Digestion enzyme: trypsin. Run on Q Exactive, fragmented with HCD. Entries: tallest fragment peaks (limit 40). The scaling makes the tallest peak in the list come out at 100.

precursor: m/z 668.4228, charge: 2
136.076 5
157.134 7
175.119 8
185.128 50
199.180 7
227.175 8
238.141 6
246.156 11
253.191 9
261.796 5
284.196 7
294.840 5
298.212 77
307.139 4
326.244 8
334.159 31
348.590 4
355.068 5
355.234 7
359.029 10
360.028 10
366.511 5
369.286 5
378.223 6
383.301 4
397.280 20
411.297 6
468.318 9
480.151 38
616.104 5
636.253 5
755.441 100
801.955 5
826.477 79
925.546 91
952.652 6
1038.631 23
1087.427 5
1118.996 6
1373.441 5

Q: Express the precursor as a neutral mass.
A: A neutral mass of 1334.831 Da follows from (m/z − 1.00728) × 2.

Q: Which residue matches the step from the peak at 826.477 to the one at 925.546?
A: Subtraction gives 99.069, which matches the residue mass of valine (V) (99.068).

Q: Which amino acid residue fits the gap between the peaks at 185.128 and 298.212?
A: The match is leucine or isoleucine (L/I): gap 113.084, residue mass 113.084.

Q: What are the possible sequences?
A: {"IALLVAPAVLEAR": "99%"}

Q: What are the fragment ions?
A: 755.441 y(7) | 925.546 y(9) | 826.477 y(8) | 298.212 b(3) | 185.128 b(2) | 1038.631 y(10) | 397.280 int. ALLV | 246.156 y(2) | 326.244 int. LLV | 227.175 int. LL | 175.119 y(1) | 157.134 a(2) | 284.196 int. LVA | 199.180 int. LL-28 | 378.223 y(7)^2 | 411.297 b(4) | 383.301 a(4)

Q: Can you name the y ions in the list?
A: y1, y2, y7, y8, y9 and y10.

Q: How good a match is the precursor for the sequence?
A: The deviation from the calculated m/z of 668.4216 is +1.9 ppm.